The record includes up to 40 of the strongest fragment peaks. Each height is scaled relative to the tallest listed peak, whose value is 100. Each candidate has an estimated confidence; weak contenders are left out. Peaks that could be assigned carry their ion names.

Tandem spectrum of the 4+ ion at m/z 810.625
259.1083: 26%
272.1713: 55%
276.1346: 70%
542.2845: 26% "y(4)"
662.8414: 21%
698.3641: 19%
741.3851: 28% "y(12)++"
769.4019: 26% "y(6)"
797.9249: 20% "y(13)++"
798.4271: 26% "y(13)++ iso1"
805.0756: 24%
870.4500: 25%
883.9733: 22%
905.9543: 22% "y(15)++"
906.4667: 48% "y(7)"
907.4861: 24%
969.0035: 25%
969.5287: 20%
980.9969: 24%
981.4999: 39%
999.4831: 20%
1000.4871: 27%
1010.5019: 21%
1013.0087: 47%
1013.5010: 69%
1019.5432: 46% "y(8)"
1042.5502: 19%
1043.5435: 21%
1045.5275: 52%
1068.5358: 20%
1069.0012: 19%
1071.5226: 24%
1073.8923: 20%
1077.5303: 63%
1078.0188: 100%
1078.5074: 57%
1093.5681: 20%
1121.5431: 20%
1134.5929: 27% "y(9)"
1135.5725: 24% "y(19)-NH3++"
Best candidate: ATGGGYESDDAYQNSELSFLDIHNIHVMR
Estimated probability: 90%
Close rivals: -
Formula: C139H207N39O49S | Calculated monoisotopic mass: 3238.4626 Da | Share of listed intensity explained: 22% | Cleavages seen: 8 of 28 | Residues the ladder does not order: A1-N14, S15-E16, S18-L20, N24-I25, H26-R29

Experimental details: Derived from Mus musculus. Peptides were produced with trypsin as the protease. Data were collected with HCD fragmentation on Orbitrap Exploris 480.